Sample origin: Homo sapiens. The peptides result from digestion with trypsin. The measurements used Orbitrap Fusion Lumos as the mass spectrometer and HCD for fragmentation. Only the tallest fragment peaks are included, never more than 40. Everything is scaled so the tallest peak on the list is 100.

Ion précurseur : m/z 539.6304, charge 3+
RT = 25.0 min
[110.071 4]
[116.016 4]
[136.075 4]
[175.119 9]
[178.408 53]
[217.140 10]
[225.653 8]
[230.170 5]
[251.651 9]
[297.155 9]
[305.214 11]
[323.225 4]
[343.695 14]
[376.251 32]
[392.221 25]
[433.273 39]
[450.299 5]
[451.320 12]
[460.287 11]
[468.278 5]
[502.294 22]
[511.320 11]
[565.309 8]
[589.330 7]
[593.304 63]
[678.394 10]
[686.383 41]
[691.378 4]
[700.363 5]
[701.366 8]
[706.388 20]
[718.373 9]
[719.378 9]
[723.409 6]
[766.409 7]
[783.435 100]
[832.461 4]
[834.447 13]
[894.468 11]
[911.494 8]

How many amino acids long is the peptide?
11 residues.

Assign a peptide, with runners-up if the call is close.
1. (tmtpro)-QC(cam)LQPPEATLR 0.99

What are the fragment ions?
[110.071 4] ?
[116.016 4] ?
[136.075 4] ?
[175.119 9] y1
[178.408 53] ?
[217.140 10] ?
[225.653 8] ?
[230.170 5] ?
[251.651 9] ?
[297.155 9] ?
[305.214 11] intact tag
[323.225 4] ?
[343.695 14] y6(2+)
[376.251 32] ?
[392.221 25] y7(2+)
[433.273 39] b1
[450.299 5] ?
[451.320 12] ?
[460.287 11] y4
[468.278 5] ?
[502.294 22] ?
[511.320 11] ?
[565.309 8] a2
[589.330 7] y5
[593.304 63] b2
[678.394 10] a3
[686.383 41] y6
[691.378 4] ?
[700.363 5] ?
[701.366 8] ?
[706.388 20] b3
[718.373 9] ?
[719.378 9] ?
[723.409 6] ?
[766.409 7] y7-NH3
[783.435 100] y7
[832.461 4] ?
[834.447 13] b4
[894.468 11] y8-NH3
[911.494 8] y8

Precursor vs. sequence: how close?
That is an error of +1.1 ppm, since the calculated m/z is 539.6298.

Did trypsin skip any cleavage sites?
Missed sites: 0.